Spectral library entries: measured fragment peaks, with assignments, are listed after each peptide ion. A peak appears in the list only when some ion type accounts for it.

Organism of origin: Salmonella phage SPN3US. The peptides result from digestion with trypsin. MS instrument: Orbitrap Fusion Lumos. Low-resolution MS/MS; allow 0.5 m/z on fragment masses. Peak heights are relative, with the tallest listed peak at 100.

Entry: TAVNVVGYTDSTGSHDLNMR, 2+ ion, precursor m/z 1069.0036
173.05: 53 (b2) / 175.13: 37 (y1) / 244.20: 26 (a3) / 272.15: 38 (b3) / 368.14: 51 (b4-H2O)
386.23: 97 (b4) / 387.26: 27 (b4 isotope) / 457.28: 38 (a5) / 467.27: 29 (b5-H2O) / 468.18: 57 (b5-NH3)
485.18: 100 (b5) / 533.26: 60 (y4) / 584.32: 27 (b6) / 648.11: 19 (y5) / 826.75: 27 (y15++)
929.21: 26 (y8) / 1059.76: 33 (precursor-H2O++) / 1117.39: 68 (y10) / 1333.40: 37 (y12) / 1553.46: 29 (y14)
Reliability: firm